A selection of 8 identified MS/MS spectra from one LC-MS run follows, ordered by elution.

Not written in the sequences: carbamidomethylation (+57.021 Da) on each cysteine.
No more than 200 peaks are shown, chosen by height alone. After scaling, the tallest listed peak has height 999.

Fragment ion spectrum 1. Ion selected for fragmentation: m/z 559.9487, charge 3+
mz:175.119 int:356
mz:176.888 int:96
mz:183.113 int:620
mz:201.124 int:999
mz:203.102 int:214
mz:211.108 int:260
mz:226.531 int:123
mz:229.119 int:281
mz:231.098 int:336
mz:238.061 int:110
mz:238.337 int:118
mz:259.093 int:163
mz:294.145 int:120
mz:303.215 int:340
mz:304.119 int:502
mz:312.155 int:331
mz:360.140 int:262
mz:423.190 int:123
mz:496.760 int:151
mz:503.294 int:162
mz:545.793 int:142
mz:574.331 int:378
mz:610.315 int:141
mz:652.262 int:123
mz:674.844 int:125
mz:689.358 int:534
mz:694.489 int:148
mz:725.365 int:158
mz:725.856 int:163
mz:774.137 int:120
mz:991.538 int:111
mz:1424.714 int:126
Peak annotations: 175.119 [y(1) +R], 303.215 [y(2) +K], 503.294 [y(4) +AE], 574.331 [y(5) +A], 689.358 [y(6) +D], 545.793 [y(10)^2], 610.315 [y(11)^2 +E], 674.844 [y(12)^2 +E], 725.365 [y(13)^2 +T], 229.119 [b(2) +EV], 211.108 [b(2)-18], 312.155 [b(3)-18], 201.124 [a(2)], 203.102 [int TE-28], 231.098 [int TE], 259.093 [int EE], 360.140 [int TEE]
Shortlist:
* EVTEEVSSKDAAEKR (high)
Backbone bonds with an ion: 9 of 14
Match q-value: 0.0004

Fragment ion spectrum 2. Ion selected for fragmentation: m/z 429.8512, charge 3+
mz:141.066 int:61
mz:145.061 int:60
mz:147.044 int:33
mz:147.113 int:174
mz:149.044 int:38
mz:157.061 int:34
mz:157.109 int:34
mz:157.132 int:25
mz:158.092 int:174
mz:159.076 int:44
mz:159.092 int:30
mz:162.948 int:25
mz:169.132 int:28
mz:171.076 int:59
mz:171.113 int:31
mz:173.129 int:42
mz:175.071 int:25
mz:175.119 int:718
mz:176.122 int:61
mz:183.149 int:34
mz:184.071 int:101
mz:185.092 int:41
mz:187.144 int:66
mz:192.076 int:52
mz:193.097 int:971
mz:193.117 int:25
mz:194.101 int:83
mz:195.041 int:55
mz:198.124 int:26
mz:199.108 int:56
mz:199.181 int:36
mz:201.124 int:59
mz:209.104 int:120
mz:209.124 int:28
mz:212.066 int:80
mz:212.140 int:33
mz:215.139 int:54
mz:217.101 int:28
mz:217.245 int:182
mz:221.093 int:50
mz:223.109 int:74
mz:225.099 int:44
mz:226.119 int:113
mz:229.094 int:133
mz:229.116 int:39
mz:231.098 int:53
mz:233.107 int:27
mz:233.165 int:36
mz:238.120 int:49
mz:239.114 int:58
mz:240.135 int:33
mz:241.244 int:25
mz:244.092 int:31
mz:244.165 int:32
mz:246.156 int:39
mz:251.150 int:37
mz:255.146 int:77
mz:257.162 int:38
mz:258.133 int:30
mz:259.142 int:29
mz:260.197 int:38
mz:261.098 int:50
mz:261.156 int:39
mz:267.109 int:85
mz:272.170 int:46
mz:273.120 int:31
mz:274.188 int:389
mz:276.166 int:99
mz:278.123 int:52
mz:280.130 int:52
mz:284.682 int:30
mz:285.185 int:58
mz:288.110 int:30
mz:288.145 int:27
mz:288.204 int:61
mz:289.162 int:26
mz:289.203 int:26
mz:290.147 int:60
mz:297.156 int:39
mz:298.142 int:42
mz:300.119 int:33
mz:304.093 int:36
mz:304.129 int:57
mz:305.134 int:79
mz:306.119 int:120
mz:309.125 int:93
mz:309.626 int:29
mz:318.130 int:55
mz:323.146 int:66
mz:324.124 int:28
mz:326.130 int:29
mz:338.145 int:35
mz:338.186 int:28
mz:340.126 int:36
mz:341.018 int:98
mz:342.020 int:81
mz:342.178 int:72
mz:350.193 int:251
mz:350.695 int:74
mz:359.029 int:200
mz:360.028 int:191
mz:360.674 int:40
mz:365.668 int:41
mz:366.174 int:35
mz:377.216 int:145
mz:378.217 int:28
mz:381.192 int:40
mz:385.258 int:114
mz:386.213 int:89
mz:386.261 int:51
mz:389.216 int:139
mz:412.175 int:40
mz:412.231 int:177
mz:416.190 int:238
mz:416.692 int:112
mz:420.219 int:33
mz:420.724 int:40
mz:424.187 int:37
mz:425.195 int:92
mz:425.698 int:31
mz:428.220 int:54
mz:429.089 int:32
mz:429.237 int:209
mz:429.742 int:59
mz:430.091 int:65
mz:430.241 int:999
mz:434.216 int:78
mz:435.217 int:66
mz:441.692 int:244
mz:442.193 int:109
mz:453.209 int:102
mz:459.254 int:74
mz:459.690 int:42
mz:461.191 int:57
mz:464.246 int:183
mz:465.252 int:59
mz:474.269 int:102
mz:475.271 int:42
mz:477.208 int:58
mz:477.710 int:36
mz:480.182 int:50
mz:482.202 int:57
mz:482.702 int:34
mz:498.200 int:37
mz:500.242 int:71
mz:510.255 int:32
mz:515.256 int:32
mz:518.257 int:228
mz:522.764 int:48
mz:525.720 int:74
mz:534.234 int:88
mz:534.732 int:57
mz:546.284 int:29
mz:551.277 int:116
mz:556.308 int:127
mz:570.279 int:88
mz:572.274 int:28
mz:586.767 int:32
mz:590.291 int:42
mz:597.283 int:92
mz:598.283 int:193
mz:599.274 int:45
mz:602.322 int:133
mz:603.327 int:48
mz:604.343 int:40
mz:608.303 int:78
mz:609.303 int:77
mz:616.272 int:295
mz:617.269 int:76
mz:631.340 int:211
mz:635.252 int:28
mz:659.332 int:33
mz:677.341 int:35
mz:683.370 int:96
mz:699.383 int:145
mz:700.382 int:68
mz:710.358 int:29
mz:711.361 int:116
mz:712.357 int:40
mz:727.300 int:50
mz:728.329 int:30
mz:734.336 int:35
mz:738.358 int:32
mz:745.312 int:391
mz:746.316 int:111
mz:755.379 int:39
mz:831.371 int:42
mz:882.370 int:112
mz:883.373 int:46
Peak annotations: 175.119 [y(1) +R], 290.147 [y(2) +D], 453.209 [y(3) +Y], 616.272 [y(4) +Y], 745.312 [y(5) +E], 882.370 [y(6) +H], 441.692 [y(6)^2], 477.208 [y(7)^2 +A], 534.234 [y(8)^2 +N], 221.093 [b(2) +GY], 157.109 [y(1)-18], 158.092 [y(1)-17], 273.120 [y(2)-17], 727.300 [y(5)-18], 525.720 [y(8)-17^2], 193.097 [a(2)], 323.146 [int NAH], 338.145 [int AHE], 176.122 [y(1) M+1], 194.101 [a(2) M+1], 442.193 [y(6)^2 M+1], 477.710 [y(7)^2 M+1], 534.732 [y(8)^2 M+1], 746.316 [y(5) M+1], 883.373 [y(6) M+1]
Shortlist:
* GYNAHEYYDR (high)
Backbone bonds with an ion: 8 of 9
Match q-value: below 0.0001
Protein's organism: Bos taurus

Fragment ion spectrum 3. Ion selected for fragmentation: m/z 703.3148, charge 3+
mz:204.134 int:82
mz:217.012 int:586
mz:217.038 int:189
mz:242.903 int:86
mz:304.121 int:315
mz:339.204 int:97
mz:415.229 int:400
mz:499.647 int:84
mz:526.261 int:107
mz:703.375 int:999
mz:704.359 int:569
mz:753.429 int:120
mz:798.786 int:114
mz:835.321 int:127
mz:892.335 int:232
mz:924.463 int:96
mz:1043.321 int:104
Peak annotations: 204.134 [y(2) +GK], 415.229 [y(4) +PN], 753.429 [y(7) +PIQ], 835.321 [b(7)], 892.335 [b(8) +G], 526.261 [y(5)-17], 339.204 [int PIQ]
Shortlist:
* RCESCAAGYEGNPIQPNGK (fairly high)
Backbone bonds with an ion: 5 of 18
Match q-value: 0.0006
Protein's organism: Bos taurus

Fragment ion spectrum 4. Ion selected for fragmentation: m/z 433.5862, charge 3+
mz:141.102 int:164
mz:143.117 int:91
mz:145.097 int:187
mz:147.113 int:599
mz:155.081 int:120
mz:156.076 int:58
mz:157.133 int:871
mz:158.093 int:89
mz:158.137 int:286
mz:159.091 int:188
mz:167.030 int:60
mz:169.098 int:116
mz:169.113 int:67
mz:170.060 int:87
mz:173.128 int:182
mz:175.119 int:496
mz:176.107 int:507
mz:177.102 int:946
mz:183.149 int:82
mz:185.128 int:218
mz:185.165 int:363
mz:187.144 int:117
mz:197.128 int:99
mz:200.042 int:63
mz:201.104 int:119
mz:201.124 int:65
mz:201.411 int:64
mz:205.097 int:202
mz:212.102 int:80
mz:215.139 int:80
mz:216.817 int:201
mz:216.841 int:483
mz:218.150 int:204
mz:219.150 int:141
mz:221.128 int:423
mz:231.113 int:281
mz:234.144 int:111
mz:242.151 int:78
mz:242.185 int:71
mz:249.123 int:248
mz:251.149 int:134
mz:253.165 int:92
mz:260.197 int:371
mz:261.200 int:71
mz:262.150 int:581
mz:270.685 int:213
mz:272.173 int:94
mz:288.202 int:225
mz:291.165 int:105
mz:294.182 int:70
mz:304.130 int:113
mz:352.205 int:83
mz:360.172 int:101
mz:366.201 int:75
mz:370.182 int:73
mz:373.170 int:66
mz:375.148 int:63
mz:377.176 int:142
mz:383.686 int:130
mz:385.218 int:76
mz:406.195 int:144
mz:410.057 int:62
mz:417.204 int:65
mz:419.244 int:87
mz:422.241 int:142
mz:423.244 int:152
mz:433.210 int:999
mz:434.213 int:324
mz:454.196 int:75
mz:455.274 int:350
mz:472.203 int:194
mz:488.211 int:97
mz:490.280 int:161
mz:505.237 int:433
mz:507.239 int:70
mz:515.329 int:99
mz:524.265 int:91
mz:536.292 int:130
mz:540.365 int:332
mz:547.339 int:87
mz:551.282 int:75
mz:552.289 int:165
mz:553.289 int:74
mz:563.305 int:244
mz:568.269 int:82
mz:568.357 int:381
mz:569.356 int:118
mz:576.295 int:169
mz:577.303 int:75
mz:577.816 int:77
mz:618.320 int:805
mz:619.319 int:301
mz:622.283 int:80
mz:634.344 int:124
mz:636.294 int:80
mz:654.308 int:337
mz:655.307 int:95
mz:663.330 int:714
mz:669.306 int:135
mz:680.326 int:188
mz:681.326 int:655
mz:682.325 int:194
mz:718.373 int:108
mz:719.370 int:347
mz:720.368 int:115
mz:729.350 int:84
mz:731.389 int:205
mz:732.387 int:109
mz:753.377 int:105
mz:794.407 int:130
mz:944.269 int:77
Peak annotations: 147.113 [y(1) +K], 260.197 [y(2) +I], 563.305 [y(5) +TSD], 634.344 [y(6) +A], 731.389 [y(7) +P], 366.201 [y(7)^2], 455.274 [b(4)], 568.357 [b(5) +L], 242.185 [y(2)-18], 253.165 [b(2)-17], 540.365 [a(5)], 261.200 [y(2) M+1], 569.356 [b(5) M+1], 732.387 [y(7) M+1]
Shortlist:
* IRQGLPATSDIK (fairly high)
Backbone bonds with an ion: 6 of 11
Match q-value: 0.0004
Protein's organism: Bos taurus
Looks chimeric with: FTLQDSR (2+, m/z 433.72): 175.119 [y(1)], 249.123 [b(2)], 262.150 [y(2)], 377.176 [y(3)], 505.237 [y(4)], 618.320 [y(5)], 719.370 [y(6)]

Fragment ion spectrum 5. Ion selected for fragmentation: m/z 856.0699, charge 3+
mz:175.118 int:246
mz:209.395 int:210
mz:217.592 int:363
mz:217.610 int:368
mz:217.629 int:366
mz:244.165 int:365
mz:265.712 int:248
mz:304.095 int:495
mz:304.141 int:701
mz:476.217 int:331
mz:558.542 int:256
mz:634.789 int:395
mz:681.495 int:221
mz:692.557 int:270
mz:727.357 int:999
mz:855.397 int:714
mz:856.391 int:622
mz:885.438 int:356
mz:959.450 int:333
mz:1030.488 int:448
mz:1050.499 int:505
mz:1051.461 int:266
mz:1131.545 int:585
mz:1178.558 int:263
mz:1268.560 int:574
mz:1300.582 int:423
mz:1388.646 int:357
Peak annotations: 244.165 [y(2) +PK], 959.450 [y(9)], 1030.488 [y(10) +A], 1131.545 [y(11) +T], 1388.646 [y(14) +GAE], 476.217 [b(8)^2], 1050.499 [b(9) +V], 1178.558 [b(10) +Q]
Shortlist:
* RDVHENEAVQGAETADTGLAEEPK (fairly high)
Backbone bonds with an ion: 7 of 23
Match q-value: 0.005
Protein's organism: Bos taurus

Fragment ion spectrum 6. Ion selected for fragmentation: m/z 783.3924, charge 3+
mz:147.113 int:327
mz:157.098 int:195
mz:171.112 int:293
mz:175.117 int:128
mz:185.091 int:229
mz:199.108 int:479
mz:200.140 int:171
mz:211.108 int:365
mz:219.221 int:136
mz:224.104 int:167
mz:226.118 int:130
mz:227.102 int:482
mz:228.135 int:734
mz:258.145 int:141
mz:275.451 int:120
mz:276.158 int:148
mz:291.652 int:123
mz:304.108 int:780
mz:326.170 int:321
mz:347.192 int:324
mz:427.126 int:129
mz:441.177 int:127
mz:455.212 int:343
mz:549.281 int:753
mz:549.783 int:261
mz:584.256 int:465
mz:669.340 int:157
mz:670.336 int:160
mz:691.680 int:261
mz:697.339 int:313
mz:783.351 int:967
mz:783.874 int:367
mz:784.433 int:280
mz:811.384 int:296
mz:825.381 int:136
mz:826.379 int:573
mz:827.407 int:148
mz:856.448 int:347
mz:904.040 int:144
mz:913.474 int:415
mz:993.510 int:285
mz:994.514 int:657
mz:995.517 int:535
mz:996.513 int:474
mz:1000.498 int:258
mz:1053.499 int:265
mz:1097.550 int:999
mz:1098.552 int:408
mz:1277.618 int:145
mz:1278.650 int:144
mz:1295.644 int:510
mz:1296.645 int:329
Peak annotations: 147.113 [y(1) +K], 276.158 [y(2) +E], 347.192 [y(3) +A], 856.448 [y(8)], 913.474 [y(9) +G], 1000.498 [y(10) +S], 1097.550 [y(11) +P], 549.281 [y(11)^2], 1295.644 [y(13) +PT], 228.135 [b(2) +VQ], 811.384 [b(7)], 1053.499 [b(9) +LE], 258.145 [y(2)-18], 1278.650 [y(13)-17], 211.108 [b(2)-17], 200.140 [a(2)], 157.098 [int PS-28], 171.112 [int VA], 185.091 [int PS], 199.108 [int PT], 226.118 [int QP], 227.102 [int PE], 326.170 [int PEV], 455.212 [int PEVE], 584.256 [int PEVEE], 697.339 [int PEVEEL], 549.783 [y(11)^2 M+1], 1098.552 [y(11) M+1], 1296.645 [y(13) M+1]
Shortlist:
* VQPEVEELEPTPSGPGQQVAEK (fairly high)
Backbone bonds with an ion: 10 of 21
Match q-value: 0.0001
Protein's organism: Bos taurus

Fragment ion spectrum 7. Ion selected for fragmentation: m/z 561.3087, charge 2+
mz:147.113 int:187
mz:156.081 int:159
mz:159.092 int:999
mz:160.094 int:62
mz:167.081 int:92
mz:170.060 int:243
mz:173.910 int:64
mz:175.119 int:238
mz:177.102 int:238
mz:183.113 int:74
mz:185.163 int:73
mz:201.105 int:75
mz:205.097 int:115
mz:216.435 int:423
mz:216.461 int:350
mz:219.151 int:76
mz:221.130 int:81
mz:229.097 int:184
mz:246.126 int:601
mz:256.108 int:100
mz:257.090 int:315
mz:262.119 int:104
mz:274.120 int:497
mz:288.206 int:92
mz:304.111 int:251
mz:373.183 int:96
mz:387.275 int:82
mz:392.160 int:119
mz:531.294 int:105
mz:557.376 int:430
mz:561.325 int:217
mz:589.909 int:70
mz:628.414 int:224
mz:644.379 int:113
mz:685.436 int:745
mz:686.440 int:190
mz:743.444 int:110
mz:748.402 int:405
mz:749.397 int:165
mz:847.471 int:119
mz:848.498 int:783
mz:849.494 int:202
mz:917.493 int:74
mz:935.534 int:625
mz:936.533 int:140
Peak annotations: 175.119 [y(1) +R], 288.206 [y(2) +L], 387.275 [y(3) +V], 557.376 [y(5) +GI], 628.414 [y(6) +A], 685.436 [y(7) +G], 848.498 [y(8) +Y], 935.534 [y(9) +S], 274.120 [b(2) +WS], 256.108 [b(2)-18], 246.126 [a(2)], 159.092 [imm. W], 160.094 [imm. W M+1], 686.440 [y(7) M+1], 849.494 [y(8) M+1], 936.533 [y(9) M+1]
Shortlist:
* WSYGAGIVLR (high)
Backbone bonds with an ion: 8 of 9
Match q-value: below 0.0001
Protein's organism: Bos taurus

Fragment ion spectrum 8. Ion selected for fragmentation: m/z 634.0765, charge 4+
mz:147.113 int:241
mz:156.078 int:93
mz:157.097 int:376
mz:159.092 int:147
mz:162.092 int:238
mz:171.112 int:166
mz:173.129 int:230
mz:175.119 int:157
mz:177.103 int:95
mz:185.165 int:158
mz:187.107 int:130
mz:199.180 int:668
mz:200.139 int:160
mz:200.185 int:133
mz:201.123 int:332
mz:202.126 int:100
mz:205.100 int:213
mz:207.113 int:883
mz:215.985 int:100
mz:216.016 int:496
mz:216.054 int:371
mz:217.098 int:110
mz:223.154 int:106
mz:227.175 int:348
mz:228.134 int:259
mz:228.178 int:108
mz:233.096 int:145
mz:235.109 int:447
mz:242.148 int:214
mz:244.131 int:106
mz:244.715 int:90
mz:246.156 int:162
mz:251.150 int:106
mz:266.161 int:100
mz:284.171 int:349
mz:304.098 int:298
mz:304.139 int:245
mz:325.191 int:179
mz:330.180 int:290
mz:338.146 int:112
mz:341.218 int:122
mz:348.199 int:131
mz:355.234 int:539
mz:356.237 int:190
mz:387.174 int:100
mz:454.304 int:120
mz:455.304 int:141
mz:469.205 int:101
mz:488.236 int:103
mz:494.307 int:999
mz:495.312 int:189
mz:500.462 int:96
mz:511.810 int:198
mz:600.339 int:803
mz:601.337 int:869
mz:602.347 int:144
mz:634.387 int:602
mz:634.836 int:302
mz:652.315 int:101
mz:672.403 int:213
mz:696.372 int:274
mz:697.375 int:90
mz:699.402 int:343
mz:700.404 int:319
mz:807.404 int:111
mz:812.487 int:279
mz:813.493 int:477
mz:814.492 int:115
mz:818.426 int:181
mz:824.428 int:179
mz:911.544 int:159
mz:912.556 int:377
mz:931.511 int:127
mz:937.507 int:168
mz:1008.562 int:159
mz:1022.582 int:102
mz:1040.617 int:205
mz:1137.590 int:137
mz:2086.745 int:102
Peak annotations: 147.113 [y(1) +K], 284.171 [y(2) +H], 494.307 [y(4) +PL], 696.372 [y(6) +SD], 824.428 [y(7) +Q], 937.507 [y(8) +L], 1008.562 [y(9) +A], 1137.590 [y(10) +E], 235.109 [b(2) +FS], 348.199 [b(3) +L], 266.161 [y(2)-18], 807.404 [y(7)-17], 217.098 [b(2)-18], 330.180 [b(3)-18], 207.113 [a(2)], 338.146 [int HEA], 495.312 [y(4) M+1], 697.375 [y(6) M+1]
Shortlist:
* FSLLSQHDIAFHEALQSDPLHK (fairly high)
Backbone bonds with an ion: 10 of 21
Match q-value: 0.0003
Protein's organism: Bos taurus
Looks chimeric with: LLQVLVPQVEK (2+, m/z 633.39): 227.175 [b(2)], 355.234 [b(3)], 454.304 [b(4)], 600.339 [y(5)], 699.402 [y(6)], 812.487 [y(7)]

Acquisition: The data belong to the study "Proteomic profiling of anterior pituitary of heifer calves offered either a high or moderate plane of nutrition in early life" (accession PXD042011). Source organism: Bos taurus. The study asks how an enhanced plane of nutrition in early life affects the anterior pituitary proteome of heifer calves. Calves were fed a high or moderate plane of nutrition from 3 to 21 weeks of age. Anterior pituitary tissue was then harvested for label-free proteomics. Sample details: material: anterior pituitary; treatment: high plane of nutrition; time: 21 weeks of age. The peptides result from digestion with trypsin. Fragmentation was carried out by HCD, with Q Exactive HF as the instrument.